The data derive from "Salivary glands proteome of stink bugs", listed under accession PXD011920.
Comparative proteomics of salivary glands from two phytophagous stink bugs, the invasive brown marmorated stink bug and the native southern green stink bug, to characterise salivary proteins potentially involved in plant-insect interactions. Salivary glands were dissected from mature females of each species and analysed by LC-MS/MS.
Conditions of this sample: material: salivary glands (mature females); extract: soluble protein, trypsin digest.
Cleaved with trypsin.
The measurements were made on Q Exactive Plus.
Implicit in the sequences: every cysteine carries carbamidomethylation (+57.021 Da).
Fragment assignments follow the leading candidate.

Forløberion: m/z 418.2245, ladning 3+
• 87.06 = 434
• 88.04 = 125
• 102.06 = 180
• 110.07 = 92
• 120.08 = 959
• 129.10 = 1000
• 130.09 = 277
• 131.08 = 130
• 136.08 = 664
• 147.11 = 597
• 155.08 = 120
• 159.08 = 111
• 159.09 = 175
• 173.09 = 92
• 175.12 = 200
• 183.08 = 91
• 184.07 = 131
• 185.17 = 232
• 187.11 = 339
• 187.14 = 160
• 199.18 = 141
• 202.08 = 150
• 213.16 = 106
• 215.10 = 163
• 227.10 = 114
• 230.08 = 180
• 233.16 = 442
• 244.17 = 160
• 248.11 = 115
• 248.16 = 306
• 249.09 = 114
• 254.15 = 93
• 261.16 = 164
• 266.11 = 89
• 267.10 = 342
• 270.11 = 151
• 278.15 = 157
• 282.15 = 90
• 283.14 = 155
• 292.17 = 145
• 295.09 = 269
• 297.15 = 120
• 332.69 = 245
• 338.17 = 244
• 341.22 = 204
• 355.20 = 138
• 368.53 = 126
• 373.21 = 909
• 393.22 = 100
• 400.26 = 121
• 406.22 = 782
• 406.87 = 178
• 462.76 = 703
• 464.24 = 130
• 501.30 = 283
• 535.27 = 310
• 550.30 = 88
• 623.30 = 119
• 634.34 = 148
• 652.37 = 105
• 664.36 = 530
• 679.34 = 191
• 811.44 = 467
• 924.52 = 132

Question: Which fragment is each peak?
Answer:
147.11 → y1 +K
373.21 → y3 +PE
187.11 → y3(2+)
501.30 → y4 +K
664.36 → y5 +Y
332.69 → y5(2+)
811.44 → y6 +F
406.22 → y6(2+)
924.52 → y7 +L
462.76 → y7(2+)
230.08 → b2 +ND
129.10 → y1-H2O
130.09 → y1-NH3
355.20 → y3-H2O
87.06 → a1
202.08 → a2
185.17 → int. VL-CO
213.16 → int. VL
215.10 → int. DV
227.10 → int. PE
233.16 → int. LF-CO
261.16 → int. LF
292.17 → int. YK
88.04 → immonium D
102.06 → immonium E
120.08 → immonium F
136.08 → immonium Y

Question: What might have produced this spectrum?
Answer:
1) NDVLFYKPEK - high

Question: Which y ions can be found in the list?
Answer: y1, y3, y4, y5, y6 and y7.

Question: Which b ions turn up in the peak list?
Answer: b2.

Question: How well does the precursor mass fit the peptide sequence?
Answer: The theoretical value, m/z 418.2239, yields a relative error of +1.4 ppm.

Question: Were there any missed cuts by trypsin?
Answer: No, none.